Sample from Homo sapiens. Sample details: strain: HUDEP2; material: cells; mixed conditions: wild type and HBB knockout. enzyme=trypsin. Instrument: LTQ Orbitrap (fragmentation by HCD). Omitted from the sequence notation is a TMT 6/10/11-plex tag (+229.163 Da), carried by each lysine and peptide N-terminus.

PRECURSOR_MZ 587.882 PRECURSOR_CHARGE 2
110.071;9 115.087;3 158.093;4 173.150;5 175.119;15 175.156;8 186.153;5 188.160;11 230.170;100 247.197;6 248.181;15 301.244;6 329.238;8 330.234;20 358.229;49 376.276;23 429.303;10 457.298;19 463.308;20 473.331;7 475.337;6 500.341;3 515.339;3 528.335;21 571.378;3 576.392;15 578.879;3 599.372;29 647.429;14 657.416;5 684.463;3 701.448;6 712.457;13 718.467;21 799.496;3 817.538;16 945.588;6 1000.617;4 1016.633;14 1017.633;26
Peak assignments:
| m/z | ion |
|---|---|
| 376.276 | y_1 |
| 463.308 | y_2 |
| 576.392 | y_3 |
| 647.429 | y_4 |
| 718.467 | y_5 |
| 817.538 | y_6 |
| 358.229 | b_1 |
| 457.298 | b_2 |
| 528.335 | b_3 |
| 599.372 | b_4 |
| 712.457 | b_5 |
| 799.496 | b_6 |
| 330.234 | a_1 |
| 429.303 | a_2 |
| 500.341 | a_3 |
| 571.378 | a_4 |
| 684.463 | a_5 |
| 578.879 | precursor-H2O++ |
| 230.170 | whole tag |
Proposed peptides:
#1 QVAALSK (0.99)
Intensity explained: 69%
Protein's organism: Homo sapiens
Stretches of unproven order: none